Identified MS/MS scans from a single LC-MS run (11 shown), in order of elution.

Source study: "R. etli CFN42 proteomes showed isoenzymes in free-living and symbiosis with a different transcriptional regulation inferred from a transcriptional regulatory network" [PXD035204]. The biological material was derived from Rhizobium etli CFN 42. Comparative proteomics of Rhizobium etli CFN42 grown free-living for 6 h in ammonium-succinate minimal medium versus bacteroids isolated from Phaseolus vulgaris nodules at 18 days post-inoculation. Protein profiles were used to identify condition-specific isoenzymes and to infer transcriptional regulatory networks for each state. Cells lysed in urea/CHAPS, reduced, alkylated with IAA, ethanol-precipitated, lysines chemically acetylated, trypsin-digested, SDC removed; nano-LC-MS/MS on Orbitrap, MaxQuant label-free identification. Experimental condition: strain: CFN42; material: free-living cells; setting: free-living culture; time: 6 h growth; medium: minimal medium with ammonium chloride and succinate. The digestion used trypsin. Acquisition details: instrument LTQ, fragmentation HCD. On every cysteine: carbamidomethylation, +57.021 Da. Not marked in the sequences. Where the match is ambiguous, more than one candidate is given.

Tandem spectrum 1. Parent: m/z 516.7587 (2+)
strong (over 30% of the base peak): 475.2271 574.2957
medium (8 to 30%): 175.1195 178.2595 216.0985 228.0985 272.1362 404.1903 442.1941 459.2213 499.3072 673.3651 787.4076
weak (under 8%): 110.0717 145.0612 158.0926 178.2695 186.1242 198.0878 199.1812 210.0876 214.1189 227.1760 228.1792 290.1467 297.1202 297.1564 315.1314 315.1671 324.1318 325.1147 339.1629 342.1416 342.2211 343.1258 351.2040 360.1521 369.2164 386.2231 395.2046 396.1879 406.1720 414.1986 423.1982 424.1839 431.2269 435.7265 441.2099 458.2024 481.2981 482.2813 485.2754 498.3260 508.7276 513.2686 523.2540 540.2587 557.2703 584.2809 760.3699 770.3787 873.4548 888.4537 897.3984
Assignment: GSTNVVANDR
Confidence: almost certain
Marked peaks:
145.0612  b2
158.0926  y1-17
175.1195  y1
186.1242  internal-NV-28
198.0878  internal-TN-18
214.1189  internal-NV
216.0985  internal-TN
228.0985  b3-18
272.1362  y2-18
290.1467  y2
297.1564  internal-TNV-18
315.1671  internal-TNV
342.1416  b4-18
343.1258  b4-17
360.1521  b4
404.1903  y3
431.2269  a5
435.7265  y8-18^2
441.2099  b5-18
442.1941  b5-17
458.2024  y4-17
459.2213  b5
475.2271  y4
557.2703  y5-17
574.2957  y5
673.3651  y6
770.3787  y7-17
787.4076  y7
888.4537  y8

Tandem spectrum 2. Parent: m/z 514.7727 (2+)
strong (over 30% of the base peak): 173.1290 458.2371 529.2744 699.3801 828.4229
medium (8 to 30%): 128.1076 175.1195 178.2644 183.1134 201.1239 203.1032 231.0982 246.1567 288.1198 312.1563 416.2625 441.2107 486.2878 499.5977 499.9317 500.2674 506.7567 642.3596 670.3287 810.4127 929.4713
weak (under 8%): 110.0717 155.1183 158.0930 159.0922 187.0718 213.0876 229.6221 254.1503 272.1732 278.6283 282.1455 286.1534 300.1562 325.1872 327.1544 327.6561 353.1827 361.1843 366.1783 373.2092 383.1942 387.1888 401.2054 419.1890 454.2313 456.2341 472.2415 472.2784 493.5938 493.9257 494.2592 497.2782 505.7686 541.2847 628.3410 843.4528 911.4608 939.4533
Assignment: VTEGLAPGER
Confidence: almost certain
Marked peaks:
158.0930  y1-17
173.1290  a2
175.1195  y1
183.1134  b2-18
187.0718  internal-EG
201.1239  b2
203.1032  internal-TE-28
213.0876  internal-TE-18
231.0982  internal-TE
282.1455  internal-EGL-18
286.1534  y2-18
288.1198  internal-TEG
300.1562  internal-EGL
312.1563  b3-18
361.1843  y3
387.1888  b4
401.2054  internal-TEGL
441.2107  y4-17
456.2341  y9-18^2
458.2371  y4
505.7686  prec-18^2
529.2744  y5
642.3596  y6
699.3801  y7
810.4127  y8-18
828.4229  y8
911.4608  y9-18
929.4713  y9

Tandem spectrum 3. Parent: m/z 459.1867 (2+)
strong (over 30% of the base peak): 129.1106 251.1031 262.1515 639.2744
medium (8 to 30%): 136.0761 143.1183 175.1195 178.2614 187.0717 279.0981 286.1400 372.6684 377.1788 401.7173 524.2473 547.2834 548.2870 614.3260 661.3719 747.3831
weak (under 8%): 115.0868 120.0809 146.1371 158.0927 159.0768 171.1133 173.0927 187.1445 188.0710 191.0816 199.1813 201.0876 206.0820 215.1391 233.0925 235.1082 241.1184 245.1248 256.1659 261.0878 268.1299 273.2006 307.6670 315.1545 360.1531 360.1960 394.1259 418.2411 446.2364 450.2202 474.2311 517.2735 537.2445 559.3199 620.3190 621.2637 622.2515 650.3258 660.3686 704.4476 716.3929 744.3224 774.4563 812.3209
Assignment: DYDFDSR
Confidence: almost certain
Marked peaks:
120.0809  immonium F
136.0761  immonium Y
158.0927  y1-17
175.1195  y1
245.1248  y2-17
251.1031  a2
261.0878  b2-18
262.1515  y2
279.0981  b2
360.1531  y3-17
377.1788  y3
394.1259  b3
524.2473  y4
621.2637  y5-18
622.2515  y5-17
639.2744  y5

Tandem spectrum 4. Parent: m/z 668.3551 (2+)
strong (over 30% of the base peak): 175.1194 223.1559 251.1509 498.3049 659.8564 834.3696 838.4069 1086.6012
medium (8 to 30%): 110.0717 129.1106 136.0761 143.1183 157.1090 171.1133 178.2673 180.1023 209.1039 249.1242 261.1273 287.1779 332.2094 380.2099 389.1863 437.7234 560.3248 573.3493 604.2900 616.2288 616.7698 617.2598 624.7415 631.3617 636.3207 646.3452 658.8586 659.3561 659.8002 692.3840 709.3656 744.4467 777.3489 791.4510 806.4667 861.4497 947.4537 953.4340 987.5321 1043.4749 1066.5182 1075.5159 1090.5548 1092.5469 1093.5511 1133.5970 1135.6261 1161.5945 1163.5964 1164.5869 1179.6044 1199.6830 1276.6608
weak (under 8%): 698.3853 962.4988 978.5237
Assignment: RLIDEAYTQAR
Confidence: almost certain
Marked peaks:
136.0761  immonium Y
157.1090  y1-18
175.1194  y1
498.3049  b4
659.3561  prec-18^2
698.3853  b6
709.3656  y6
838.4069  y7
861.4497  b7
953.4340  y8
962.4988  b8
1066.5182  y9
1090.5548  b9
1133.5970  a10
1161.5945  b10
1179.6044  y10
Further peaks fit a co-eluting peptide: IM(+15.99)QLGFSHACR/2 at m/z 668.32, with b2 261.1273, b3 389.1863, y6 777.3489, y7 834.3696, y8 947.4537, y9 1075.5159

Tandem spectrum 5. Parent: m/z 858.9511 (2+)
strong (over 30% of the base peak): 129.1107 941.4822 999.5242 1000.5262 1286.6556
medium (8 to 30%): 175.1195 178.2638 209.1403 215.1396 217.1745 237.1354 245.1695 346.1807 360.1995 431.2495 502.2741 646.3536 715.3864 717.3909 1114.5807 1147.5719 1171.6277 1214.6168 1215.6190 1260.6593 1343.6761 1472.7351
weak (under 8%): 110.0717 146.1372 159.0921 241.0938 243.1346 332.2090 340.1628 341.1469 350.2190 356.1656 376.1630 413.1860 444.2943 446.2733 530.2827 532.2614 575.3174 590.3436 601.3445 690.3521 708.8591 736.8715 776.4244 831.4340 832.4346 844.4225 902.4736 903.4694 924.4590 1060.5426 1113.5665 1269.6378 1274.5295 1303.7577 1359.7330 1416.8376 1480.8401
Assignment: GNSVVISGDVVTTNQAR
Confidence: highly likely
Marked peaks:
175.1195  y1
241.0938  b3-18
340.1628  b4-18
341.1469  b4-17
690.3521  y6
1060.5426  y10
1147.5719  y11
1260.6593  y12
1343.6761  b14
1359.7330  y13
Further peaks fit a co-eluting peptide: EIMGATNPANAAEGTIR/2 at m/z 858.42, with b2 243.1346, y4 446.2733, y5 575.3174, y6 646.3536, y7 717.3909, y8 831.4340, y9 902.4736, y10 999.5242, y11 1113.5665, y12 1214.6168

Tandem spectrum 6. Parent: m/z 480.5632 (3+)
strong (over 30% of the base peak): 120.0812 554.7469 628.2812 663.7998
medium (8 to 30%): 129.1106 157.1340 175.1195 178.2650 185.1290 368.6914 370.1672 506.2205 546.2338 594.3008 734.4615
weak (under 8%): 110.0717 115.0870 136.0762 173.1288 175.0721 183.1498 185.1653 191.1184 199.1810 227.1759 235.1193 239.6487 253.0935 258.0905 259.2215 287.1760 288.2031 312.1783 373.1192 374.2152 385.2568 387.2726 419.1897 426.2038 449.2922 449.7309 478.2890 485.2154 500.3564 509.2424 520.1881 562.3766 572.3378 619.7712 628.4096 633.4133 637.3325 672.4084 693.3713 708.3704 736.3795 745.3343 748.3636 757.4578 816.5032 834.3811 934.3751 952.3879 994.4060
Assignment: IAFPCDEEFRR
Confidence: almost certain
Marked peaks:
120.0812  immonium F
157.1340  a2
175.1195  y1
185.1290  b2
239.6487  y3^2
258.0905  internal-PC
368.6914  y5^2
370.1672  y8^3
373.1192  internal-PCD
419.1897  y9^3
426.2038  y6^2
478.2890  y3
506.2205  y7^2
520.1881  internal-FPCD
546.2338  y8-17^2
554.7469  y8^2
619.7712  y9-17^2
628.2812  y9^2
663.7998  y10^2
736.3795  y5
834.3811  y6-17
994.4060  y7-17

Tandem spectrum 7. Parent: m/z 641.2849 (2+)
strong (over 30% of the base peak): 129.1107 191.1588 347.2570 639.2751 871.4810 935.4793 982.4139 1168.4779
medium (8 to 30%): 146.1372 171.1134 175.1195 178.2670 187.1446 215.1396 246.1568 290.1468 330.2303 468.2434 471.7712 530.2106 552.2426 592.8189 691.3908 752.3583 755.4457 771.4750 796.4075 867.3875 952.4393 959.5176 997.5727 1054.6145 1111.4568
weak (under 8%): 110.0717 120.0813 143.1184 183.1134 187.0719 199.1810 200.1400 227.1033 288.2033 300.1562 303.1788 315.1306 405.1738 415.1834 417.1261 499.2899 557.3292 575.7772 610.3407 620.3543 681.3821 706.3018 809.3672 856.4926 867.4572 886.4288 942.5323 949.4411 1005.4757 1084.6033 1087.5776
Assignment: IGEDDLSFDDR
Confidence: almost certain
Marked peaks:
120.0813  immonium F
143.1184  a2
171.1134  b2
175.1195  y1
290.1468  y2
300.1562  b3
405.1738  y3
415.1834  b4
417.1261  internal-GEDD
530.2106  b5
552.2426  y4
639.2751  y5
752.3583  y6
867.3875  y7
982.4139  y8
1111.4568  y9
1168.4779  y10

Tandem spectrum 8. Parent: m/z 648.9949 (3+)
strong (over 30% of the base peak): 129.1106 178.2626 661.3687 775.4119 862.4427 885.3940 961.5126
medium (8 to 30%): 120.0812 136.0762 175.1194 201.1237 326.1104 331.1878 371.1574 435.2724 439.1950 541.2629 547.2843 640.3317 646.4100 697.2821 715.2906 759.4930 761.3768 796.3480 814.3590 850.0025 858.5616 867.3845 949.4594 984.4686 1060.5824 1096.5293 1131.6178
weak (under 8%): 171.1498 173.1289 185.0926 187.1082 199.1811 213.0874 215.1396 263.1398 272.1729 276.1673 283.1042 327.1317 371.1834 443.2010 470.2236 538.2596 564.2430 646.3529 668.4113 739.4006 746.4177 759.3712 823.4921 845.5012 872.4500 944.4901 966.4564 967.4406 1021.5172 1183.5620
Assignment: ETNPSADVAVVSNPEFLR
Confidence: almost certain
Marked peaks:
120.0812  immonium F
175.1194  y1
185.0926  internal-PS
187.1082  internal-VS
213.0874  b2-18
327.1317  b3-18
331.1878  y5^2
371.1574  internal-PSAD
435.2724  y3
470.2236  internal-PSADV
541.2629  internal-PSADVA
547.2843  y4-17
661.3687  y5
697.2821  b7-18
715.2906  b7
775.4119  y6
796.3480  b8-18
814.3590  b8
862.4427  y7
867.3845  b9-18
885.3940  b9
944.4901  y8-17
961.5126  y8
966.4564  b10-18
967.4406  b10-17
984.4686  b10
1060.5824  y9
1131.6178  y10

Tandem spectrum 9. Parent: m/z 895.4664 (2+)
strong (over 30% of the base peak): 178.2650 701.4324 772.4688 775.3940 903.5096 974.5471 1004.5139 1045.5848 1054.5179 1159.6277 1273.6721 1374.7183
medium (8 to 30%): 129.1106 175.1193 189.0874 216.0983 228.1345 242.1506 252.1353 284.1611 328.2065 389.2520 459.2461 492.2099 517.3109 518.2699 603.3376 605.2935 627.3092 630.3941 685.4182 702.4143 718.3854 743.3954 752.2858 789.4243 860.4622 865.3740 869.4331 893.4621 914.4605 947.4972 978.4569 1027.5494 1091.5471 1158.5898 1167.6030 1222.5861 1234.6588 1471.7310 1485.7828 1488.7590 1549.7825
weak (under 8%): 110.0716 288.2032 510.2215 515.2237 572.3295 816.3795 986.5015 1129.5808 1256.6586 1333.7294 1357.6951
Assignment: TSINTNNAAMAALQTLR
Confidence: almost certain
Marked peaks:
175.1193  y1
189.0874  b2
216.0983  internal-NT
228.1345  internal-IN
242.1506  internal-LQ
284.1611  b3-18
288.2032  y2
389.2520  y3
517.3109  y4
630.3941  y5
701.4324  y6
772.4688  y7
816.3795  b8
903.5096  y8
974.5471  y9
1045.5848  y10
1159.6277  y11
1273.6721  y12
1357.6951  y13-17
1374.7183  y13
1471.7310  y14-17
1488.7590  y14

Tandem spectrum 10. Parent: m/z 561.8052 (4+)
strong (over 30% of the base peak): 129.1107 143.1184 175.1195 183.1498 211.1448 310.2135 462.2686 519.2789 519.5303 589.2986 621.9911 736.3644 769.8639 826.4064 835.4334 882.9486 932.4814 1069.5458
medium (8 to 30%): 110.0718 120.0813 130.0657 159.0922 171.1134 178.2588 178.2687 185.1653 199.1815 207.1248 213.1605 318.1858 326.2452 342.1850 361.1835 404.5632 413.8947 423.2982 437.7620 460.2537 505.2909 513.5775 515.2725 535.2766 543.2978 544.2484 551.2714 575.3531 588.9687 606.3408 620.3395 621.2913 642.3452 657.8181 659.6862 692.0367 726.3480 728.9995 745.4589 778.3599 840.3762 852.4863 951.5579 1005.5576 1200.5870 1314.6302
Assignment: GLPIVLISHNMPHVFEVADR
Confidence: almost certain
Marked peaks:
110.0718  immonium H
120.0813  immonium F
143.1184  a2
171.1134  b2
175.1195  y1
183.1498  internal-LP-28
185.1653  internal-IV-28
211.1448  internal-LP
213.1605  internal-IV
310.2135  internal-PIV
326.2452  internal-IVL
361.1835  y3
423.2982  internal-LPIV
460.2537  y4
513.5775  y13^3
519.2789  y18^4
519.5303  y18^4 isotope
535.2766  y9^2
551.2714  y14^3
588.9687  y15^3
589.2986  y5
621.9911  y16^3
657.8181  y11^2
659.6862  y17^3
692.0367  y18^3
726.3480  y12^2
736.3644  y6
769.8639  y13^2
826.4064  y14^2
835.4334  y7
882.9486  y15^2
932.4814  y16^2
1069.5458  y9
1200.5870  y10
1314.6302  y11

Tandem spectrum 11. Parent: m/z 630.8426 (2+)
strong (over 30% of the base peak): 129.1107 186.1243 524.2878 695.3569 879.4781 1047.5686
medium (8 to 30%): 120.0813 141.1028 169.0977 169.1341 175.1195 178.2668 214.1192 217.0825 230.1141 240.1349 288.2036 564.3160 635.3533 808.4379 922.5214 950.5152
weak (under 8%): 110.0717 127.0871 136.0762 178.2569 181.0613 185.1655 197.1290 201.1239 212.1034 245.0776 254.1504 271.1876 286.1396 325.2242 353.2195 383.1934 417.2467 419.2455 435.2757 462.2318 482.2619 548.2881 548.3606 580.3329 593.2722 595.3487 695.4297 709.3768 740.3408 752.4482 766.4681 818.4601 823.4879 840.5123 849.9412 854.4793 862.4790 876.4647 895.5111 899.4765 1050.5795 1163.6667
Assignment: NVPAAIFEMLR
Confidence: almost certain
Marked peaks:
120.0813  immonium F
141.1028  internal-PA-28
169.0977  internal-PA
169.1341  internal-VP-28
175.1195  y1
186.1243  a2
197.1290  internal-VP
214.1192  b2
240.1349  internal-PAA
288.2036  y2
353.2195  internal-PAAI
419.2455  y3
524.2878  y9^2
548.2881  y4
695.3569  y5
808.4379  y6
879.4781  y7
950.5152  y8
1047.5686  y9